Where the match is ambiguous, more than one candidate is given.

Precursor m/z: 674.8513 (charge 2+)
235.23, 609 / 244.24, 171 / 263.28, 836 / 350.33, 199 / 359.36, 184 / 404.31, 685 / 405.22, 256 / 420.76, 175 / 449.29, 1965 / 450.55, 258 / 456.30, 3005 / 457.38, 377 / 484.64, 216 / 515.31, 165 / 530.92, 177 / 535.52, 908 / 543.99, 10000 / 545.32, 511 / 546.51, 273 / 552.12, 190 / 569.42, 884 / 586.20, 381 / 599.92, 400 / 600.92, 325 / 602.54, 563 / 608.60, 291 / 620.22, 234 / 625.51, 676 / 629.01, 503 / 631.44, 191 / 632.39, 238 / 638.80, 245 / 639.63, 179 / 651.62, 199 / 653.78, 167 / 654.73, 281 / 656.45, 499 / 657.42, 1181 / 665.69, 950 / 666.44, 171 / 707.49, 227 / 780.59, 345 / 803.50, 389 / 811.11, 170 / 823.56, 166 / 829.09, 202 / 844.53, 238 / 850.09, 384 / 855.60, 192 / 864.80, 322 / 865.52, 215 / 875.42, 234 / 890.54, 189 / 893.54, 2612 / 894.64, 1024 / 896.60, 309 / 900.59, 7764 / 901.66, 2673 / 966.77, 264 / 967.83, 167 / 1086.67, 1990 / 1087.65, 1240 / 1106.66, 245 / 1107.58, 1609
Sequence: VYWPSFLPPDK
Reliability: 98%
Not ruled out: n/a
Modified residues: none
Formula: C68H93N13O16
Precursor error: +1.3 ppm
Intensity explained: 71%
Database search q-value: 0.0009
Precursor neutral mass: 1347.688 Da
Peak assignments:
543.99 y9^2+
900.59 y8
456.30 y4
901.66 y8 iso1
893.54 b7
1086.67 y9
449.29 b3
1087.65 b9
894.64 b7 iso1
665.69 p-H2O^2+
569.42 y5
263.28 b2
625.51 y10^2+
235.23 a2
803.50 y7
457.38 y4 iso1
780.59 b6
865.52 a7

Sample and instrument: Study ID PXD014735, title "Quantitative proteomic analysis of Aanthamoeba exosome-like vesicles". Origin (species): Acanthamoeba castellanii. Recorded for this sample: strain: ATCC 30010; material: extracellular vesicles from culture supernatant; medium: PYG medium (proteose peptone yeast extract glucose); extract: exosome-like vesicle protein, trypsin digest, desalted. Enzyme: trypsin. Note that the data were acquired on LTQ Orbitrap with CID fragmentation. Fragments were measured at unit resolution, so match them within 0.5 m/z.